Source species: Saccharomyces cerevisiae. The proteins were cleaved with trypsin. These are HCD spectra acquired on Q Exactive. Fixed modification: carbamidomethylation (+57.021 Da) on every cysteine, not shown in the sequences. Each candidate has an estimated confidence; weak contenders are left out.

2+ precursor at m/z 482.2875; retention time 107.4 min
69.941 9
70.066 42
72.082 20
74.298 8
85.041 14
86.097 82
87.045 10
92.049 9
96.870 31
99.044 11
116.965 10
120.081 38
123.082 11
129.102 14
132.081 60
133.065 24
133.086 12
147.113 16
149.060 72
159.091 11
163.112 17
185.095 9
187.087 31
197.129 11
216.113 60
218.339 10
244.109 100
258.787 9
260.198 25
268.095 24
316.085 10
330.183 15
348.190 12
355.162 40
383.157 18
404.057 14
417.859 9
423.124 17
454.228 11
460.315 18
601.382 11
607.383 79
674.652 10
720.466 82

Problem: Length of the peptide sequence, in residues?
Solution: Number of residues: 8.

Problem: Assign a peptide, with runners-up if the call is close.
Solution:
#1 GWIFSLIK (99%)

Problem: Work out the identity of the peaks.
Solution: 147.113 (y1), 260.198 (y2), 460.315 (y4), 607.383 (y5), 720.466 (y6), 244.109 (b2), 129.102 (y1-H2O), 216.113 (a2), 330.183 (internal IFS-H2O), 348.190 (internal IFS), 86.097 (imm L/I), 120.081 (imm F), 159.091 (imm W)

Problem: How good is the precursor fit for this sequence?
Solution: Error in ppm: +1.6 (calculated m/z 482.2867).

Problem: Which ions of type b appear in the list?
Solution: b2.